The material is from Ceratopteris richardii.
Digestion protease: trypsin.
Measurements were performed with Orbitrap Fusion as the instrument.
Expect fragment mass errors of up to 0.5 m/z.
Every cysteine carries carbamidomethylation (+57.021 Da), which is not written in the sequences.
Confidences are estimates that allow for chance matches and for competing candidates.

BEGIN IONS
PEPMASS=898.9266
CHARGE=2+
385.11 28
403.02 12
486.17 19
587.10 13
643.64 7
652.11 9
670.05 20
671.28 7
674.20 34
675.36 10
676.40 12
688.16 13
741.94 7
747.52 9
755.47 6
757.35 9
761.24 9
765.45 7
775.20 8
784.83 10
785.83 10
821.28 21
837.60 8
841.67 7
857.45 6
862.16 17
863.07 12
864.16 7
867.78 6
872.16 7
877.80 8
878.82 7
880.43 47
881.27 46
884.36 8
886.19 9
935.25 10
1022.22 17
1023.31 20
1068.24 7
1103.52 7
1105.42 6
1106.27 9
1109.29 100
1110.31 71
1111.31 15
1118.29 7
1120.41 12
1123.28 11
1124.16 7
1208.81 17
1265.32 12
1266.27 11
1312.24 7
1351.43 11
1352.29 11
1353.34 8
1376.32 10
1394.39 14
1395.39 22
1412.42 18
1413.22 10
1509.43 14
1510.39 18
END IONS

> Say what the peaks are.
385.11 y3 +PLR
486.17 y4 +T
587.10 y5 +T
674.20 y6 +S
821.28 y7 +F
935.25 y8 +N
1022.22 y9 +S
1109.29 y10 +S
1265.32 y12 +GV
755.47 y14^2 +DE
403.02 b3 +TWD
688.16 b6 +EGV
775.20 b7 +S
862.16 b8 +S
1123.28 b10 +NF
1412.42 b13 +STT
1509.43 b14 +P
670.05 b6-18
1105.42 b10-18
1106.27 b10-17
1395.39 b13-17
1394.39 b13-18 or y13
675.36 y6 13C
863.07 b8 13C
1110.31 y10 13C
1124.16 b10 13C
1266.27 y12 13C
1413.22 b13 13C

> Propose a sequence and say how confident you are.
TWDEGVSSNFSTTPLR (confidence 0.99)

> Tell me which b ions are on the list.
b3, b6, b7, b8, b10, b13 and b14.

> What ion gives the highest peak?
That peak, m/z 1109.29, is y10: the last 10 residues (SSNFSTTPLR), charge 1+.